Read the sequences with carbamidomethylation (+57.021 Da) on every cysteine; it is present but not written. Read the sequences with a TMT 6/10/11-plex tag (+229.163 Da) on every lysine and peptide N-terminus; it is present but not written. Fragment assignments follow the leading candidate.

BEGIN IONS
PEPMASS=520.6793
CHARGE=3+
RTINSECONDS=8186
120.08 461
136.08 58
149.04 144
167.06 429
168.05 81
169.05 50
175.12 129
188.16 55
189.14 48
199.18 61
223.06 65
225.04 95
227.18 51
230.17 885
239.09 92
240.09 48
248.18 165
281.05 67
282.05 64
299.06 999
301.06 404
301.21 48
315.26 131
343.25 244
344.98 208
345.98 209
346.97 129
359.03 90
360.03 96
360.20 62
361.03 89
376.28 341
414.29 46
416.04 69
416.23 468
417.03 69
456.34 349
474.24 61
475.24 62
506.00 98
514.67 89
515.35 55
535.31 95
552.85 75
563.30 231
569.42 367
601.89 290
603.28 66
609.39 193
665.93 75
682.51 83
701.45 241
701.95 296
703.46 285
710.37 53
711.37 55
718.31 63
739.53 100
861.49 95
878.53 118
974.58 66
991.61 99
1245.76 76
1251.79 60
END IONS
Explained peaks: 376.28 [y1 +K]; 878.53 [y6]; 991.61 [y7 +I]; 552.85 [y8++ +I]; 609.39 [y9++ +L]; 343.25 [b1 +L]; 456.34 [b2 +L]; 569.42 [b3 +I]; 682.51 [b4 +I]; 739.53 [b5 +G]; 515.35 [y2-NH3]; 861.49 [y6-NH3]; 974.58 [y7-NH3]; 315.26 [a1]; 514.67 [p-H2O+++]; 230.17 [tag ion]
Putative peptide: LLIIGTTSRK, 0.99
Modifications: only the fixed ones
Chemical formula: C65[13C]8H132N16[15N]2O18
Monoisotopic mass: 1559.0176 Da
Explained intensity: 31%
Bond coverage: 6 of 9
Measured neutral mass: 1559.016 Da
Order not shown by the fragments: T6-R9
Likely co-fragmented peptide: ADFFEDENGQR [z=3] - 175.12 [y1]; 360.20 [y3]; 416.23 [b2]; 474.24 [y4]; 563.30 [b3]; 603.28 [y5]; 710.37 [b4]; 718.31 [y6]

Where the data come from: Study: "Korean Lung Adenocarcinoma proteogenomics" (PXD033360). Sample source (organism): Homo sapiens. Conditions of this sample: material: lung tissue; clinical group: never-smoker lung adenocarcinoma without EGFR or ALK alteration; extract: tryptic peptides, high-pH reversed-phase fraction, global proteome; fraction: 15. Digestion: trypsin. Run on Q Exactive, fragmented with HCD.